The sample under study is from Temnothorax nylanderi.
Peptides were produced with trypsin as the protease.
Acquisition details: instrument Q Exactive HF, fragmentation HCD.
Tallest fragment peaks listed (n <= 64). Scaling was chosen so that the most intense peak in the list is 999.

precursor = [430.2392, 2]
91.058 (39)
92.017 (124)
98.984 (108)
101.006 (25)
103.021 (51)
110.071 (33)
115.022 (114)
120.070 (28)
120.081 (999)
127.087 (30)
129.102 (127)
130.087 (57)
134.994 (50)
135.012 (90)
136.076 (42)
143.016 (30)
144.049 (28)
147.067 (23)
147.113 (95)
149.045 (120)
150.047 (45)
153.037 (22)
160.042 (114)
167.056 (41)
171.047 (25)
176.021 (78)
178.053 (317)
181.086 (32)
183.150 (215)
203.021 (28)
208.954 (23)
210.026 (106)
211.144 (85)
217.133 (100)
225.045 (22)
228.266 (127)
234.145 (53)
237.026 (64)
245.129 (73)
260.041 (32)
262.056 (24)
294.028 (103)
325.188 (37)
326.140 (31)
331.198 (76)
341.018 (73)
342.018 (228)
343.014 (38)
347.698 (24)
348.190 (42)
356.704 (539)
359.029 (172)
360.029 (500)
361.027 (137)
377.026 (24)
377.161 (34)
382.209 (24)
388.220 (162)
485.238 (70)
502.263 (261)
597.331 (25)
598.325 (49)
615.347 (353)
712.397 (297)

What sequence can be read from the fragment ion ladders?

Charge 2+ and m/z 430.2392 put the neutral mass of the precursor at 858.464 Da.

y series, read from the C-terminus, starting from water plus a proton (19.018):
y1 147.113: +128.095 = K
y2 234.145: +87.032 = S
y3 331.198: +97.053 = P
y4 388.220: +57.022 = G
y5 502.263: +114.043 = N
y6 615.347: +113.084 = L/I
y7 712.397: +97.050 = P
Intact peptide (MH+) less the final y ion: 147.07 = F

The matching peptide is FPLNGPSK; 858.460 Da is its calculated mass. Telling L from I takes more than these masses.

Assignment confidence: high, 99%
Labelled peaks:
147.113	y1
234.145	y2
331.198	y3
388.220	y4
502.263	y5
615.347	y6
712.397	y7
356.704	y7^2+
245.129	b2
129.102	y1-18
130.087	y1-17
485.238	y5-17
597.331	y6-18
598.325	y6-17
347.698	y7-18^2+
348.190	y7-17^2+
217.133	a2
183.150	internal-PL-28
211.144	internal-PL
325.188	internal-PLN
382.209	internal-PLNG
120.081	imm(F)